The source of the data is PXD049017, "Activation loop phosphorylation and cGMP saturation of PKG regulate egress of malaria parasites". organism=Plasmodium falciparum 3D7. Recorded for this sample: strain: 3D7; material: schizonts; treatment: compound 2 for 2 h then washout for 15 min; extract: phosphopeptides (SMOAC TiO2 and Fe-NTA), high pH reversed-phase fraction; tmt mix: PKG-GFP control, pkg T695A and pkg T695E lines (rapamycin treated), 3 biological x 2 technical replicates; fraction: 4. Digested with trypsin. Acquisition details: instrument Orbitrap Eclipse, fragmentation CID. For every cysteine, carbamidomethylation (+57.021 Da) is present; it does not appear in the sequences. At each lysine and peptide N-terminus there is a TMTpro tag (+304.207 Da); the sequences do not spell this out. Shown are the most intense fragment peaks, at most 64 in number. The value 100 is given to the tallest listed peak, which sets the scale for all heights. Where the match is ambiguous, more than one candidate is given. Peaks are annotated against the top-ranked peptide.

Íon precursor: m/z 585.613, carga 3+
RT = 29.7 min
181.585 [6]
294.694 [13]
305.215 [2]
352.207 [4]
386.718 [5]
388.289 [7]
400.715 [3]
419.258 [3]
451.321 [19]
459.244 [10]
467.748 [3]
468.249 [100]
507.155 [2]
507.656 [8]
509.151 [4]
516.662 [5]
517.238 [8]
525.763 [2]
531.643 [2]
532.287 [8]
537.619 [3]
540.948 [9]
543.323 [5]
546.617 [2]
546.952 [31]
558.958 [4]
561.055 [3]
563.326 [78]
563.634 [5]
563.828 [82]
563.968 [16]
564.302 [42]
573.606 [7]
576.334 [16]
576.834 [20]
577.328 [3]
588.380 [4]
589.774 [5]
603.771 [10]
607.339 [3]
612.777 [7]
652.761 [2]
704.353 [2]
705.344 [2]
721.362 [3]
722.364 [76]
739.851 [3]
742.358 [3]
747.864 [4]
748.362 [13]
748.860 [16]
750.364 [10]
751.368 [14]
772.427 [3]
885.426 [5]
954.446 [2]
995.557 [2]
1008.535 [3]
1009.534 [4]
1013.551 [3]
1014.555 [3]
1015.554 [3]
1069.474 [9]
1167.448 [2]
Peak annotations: {"y1 +K": 451.32, "y2 +H": 588.38, "y2(2+)": 294.69, "y3(2+) +D": 352.21, "y5(2+) +YS[Phospho]": 517.24, "b1 +N": 419.26, "b3 +ST": 607.34, "b4 +D": 722.36, "b5 +Y": 885.43, "b7 +S[Phospho]D": 1167.45, "b8(2+) +H": 652.76, "y4-98": 772.43, "y4-98(2+)": 386.72, "y5-98(2+)": 468.25, "y6-98(2+)": 525.76, "b4-18": 704.35, "b4-17": 705.34, "b6-98": 954.45, "b7-98": 1069.47, "b8-98(2+)": 603.77, "tag ion": 305.22}
Plausible peptides: {"NSTDYS[Phospho]DHK": "confident"}
Calculated mass: 1753.8169 Da
Share of listed intensity explained: 37%
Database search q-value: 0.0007
Protein: Major facilitator superfamily-related transporter, putative (PF3D7_0614300, C6KSY4)
Location: 447-455
Residues the ladder does not order: S2-T3